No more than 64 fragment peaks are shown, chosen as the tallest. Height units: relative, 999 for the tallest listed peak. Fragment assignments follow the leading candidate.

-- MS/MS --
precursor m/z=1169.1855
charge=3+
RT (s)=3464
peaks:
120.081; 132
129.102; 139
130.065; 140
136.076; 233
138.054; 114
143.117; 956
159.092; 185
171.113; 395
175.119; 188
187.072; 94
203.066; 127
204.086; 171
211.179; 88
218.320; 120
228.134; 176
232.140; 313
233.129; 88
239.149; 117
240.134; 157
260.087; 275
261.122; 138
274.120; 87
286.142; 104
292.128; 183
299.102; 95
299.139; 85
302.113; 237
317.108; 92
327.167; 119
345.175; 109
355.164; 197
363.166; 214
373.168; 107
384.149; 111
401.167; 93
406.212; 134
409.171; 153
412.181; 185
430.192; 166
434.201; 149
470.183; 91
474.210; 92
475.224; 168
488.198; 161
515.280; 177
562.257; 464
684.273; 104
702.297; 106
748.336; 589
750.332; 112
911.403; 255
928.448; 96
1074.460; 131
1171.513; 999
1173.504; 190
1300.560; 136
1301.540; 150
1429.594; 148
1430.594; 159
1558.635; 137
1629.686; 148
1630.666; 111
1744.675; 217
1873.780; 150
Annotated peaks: imm. Y at 136.076; a2 at 143.117; imm. W at 159.092; b2 at 171.113; y1 at 175.119; int. DA at 187.072; int. SD at 203.066; int. VQ at 228.134; y2 at 232.140; int. PY-CO at 233.129; b3-H2O at 240.134; int. SDG at 260.087; int. PY at 261.122; int. WS at 274.120; int. DGI at 286.142; int. AGY at 292.128; int. DW at 302.113; a4 at 345.175; b4-H2O at 355.164; int. AGYA at 363.166; b4 at 373.168; int. DGID at 401.167; b5-H2O at 412.181; b5 at 430.192; y4 at 475.224; y5 at 562.257; y6 at 748.336; y7 at 911.403; y8 at 1074.460; y9 at 1171.513; y10 at 1300.560; y11 at 1429.594; y11 iso1 at 1430.594; y12 at 1558.635; y13 at 1629.686
Proposed sequence: GISDGIDWEAGYAAVQKDAEEEPYYWSNEGR
Certainty: 99%
Lower-ranked matches: -
Modifications: none | Formula: C155H217N39O55 | Precursor mass error: -1.0 ppm | Intensity explained: 69% | Cleavages seen: 15 of 30 | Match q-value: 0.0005 | Order taken from the database: G1-I2, S3-D4, I6-D18, N28-E29

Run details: Conditions of this sample: material: conidial surface peptides (trypsin shaving); medium: potato dextrose agar. Digestion was done with trypsin. Data acquired on Q Exactive HF.